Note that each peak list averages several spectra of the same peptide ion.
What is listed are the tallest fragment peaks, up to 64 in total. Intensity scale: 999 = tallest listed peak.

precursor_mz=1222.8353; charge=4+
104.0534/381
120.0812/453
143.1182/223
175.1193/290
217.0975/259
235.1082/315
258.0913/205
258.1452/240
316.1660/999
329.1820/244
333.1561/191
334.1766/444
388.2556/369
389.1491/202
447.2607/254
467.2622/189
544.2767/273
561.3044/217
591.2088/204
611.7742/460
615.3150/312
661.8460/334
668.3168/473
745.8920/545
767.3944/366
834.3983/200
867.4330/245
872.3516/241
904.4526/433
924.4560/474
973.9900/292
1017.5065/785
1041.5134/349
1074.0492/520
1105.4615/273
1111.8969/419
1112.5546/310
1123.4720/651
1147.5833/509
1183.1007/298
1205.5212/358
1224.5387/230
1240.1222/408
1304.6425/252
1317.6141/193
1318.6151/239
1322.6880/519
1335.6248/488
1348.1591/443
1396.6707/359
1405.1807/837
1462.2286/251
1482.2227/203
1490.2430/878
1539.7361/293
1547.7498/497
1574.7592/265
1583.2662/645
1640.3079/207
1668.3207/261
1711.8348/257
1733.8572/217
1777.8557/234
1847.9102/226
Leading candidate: FSVLNASDC(+57.02)EVLMSGIADGINSENAFLSVNGGEPAPLAHHSYEGALK
Confidence in the match: 0.99
Alternatives: none found
Modified residues: carbamidomethylation on C9
Intensity explained: 82%
Cleavages seen: 30 of 46
Residues whose order the peaks leave open: F1-S2, A6-D8, C9-E10, V11-L12, G15-I16, G19-I20, G31-E33, P34-A35, P36-L37, S41-E43, G44-K47
Matched peaks: 104.0534 [immonium M], 120.0812 [immonium F], 217.0975 [b2-18], 235.1082 [b2], 258.1452 [internal SGI], 316.1660 [b3-18], 329.1820 [internal SGIA], 333.1561 [internal NAF], 334.1766 [b3], 388.2556 [y4], 389.1491 [internal C(+57.02)EV], 447.2607 [b4], 544.2767 [b5-17], 561.3044 [b5], 615.3150 [b6-17], 661.8460 [y12^2], 745.8920 [y14^2], 767.3944 [y7], 834.3983 [b8], 867.4330 [y17^2], 904.4526 [y8], 924.4560 [y18^2], 973.9900 [y19^2], 1017.5065 [y20^2], 1041.5134 [y9], 1074.0492 [y21^2], 1105.4615 [b10-18], 1112.5546 [y10], 1123.4720 [b10], 1147.5833 [y22^2], 1183.1007 [y23^2], 1205.5212 [b11-17], 1240.1222 [y24^2], 1304.6425 [y25^2], 1317.6141 [b12-18], 1318.6151 [b12-18 M+1], 1322.6880 [y12], 1335.6248 [b12], 1348.1591 [y26^2], 1396.6707 [y27-17^2], 1405.1807 [y27^2], 1490.2430 [y29^2], 1547.7498 [y30^2], 1574.7592 [y31-17^2], 1583.2662 [y31^2], 1668.3207 [y33^2], 1711.8348 [y34^2], 1733.8572 [y17], 1847.9102 [y18]

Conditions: The sample was sourced from Escherichia coli. For these spectra the fragmentation method was HCD.